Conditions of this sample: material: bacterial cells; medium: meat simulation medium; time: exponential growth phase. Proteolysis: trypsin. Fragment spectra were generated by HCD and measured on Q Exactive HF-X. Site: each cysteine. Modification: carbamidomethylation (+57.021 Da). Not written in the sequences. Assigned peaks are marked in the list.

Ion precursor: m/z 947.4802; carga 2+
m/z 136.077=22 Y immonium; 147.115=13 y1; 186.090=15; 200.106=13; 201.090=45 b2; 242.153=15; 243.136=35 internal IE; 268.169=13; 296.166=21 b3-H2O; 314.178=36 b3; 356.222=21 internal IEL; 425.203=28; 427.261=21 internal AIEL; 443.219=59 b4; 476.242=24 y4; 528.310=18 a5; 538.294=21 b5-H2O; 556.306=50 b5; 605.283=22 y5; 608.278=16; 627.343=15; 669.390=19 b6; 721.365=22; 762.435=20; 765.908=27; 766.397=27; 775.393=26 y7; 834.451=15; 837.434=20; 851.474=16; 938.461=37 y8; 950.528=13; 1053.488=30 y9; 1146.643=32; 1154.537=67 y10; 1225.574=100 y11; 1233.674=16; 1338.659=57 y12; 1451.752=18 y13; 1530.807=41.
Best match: EAIELLATDYGIEAEEK, 99%
Monoisotopic mass: 1892.9255 Da
Error: +10.7 ppm
Matched intensity: 68%
Bond coverage: 12 of 16
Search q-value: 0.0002
Protein: Translation initiation factor IF-2 (infB, A0AAW9JZQ6)
Species: Carnobacterium maltaromaticum